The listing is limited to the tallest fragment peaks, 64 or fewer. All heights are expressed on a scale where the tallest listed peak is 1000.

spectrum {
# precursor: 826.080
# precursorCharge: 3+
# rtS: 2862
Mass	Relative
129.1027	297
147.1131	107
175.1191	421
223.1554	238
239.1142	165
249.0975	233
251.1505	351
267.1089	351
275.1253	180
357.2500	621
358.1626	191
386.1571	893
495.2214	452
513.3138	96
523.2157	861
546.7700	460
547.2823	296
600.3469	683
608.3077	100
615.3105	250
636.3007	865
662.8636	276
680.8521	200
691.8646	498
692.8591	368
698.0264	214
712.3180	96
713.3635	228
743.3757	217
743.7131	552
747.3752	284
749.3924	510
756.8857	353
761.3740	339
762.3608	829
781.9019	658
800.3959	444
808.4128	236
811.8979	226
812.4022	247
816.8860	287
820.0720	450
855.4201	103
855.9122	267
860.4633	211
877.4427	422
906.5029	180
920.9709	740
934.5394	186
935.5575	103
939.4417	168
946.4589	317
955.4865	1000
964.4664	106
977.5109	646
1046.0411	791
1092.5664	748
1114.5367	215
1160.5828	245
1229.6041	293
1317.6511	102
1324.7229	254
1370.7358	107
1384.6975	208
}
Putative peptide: (pyro)-QHHHLLQSPVSHHEPESPQLR
Estimated confidence: 99%
Modifications: cyclisation to pyroglutamate on the N-terminus
Chemical formula: C108H162N36O32
Monoisotopic mass: 2475.2156 Da
Bonds covered: 14 of 20
Source protein: Brefeldin A-inhibited guanine nucleotide-exchange protein 1 (ARFGEF1, Q9Y6D6)
Observed mass: 2475.218 Da
Residues whose order the peaks leave open: Q1-H2, P9-V10, E14-E16, P18-L20
Fragment matches: y1 175.1191, y4 513.3138, y5 600.3469, y8 955.4865, y9^2 546.7700, y10 1229.6041, y10^2 615.3105, y13^2 756.8857, y14^2 800.3959, y16^2 920.9709, y17^2 977.5109, y18^2 1046.0411, b2 249.0975, b3 386.1571, b4 523.2157, b5 636.3007, b6 749.3924, b7 877.4427, b8 964.4664, b10 1160.5828, b12 1384.6975, b13^2 761.3740, y15-H2O^2 855.4201, y15-NH3^2 855.9122, b8-H2O 946.4589, b14-H2O^2 816.8860, a3 358.1626, a4 495.2214, a5 608.3077, p-H2O^3 820.0720, internal HL-CO 223.1554, internal HE-CO 239.1142, internal HL 251.1505, internal HE 267.1089, internal HH 275.1253

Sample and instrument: This one is from Homo sapiens. Conditions of this sample: run type: fraction series; strain: HEK293; material: cells; dose: 250 µg peptide; fraction: 05. Protease for the digest: trypsin. The peptide ions were fragmented by HCD.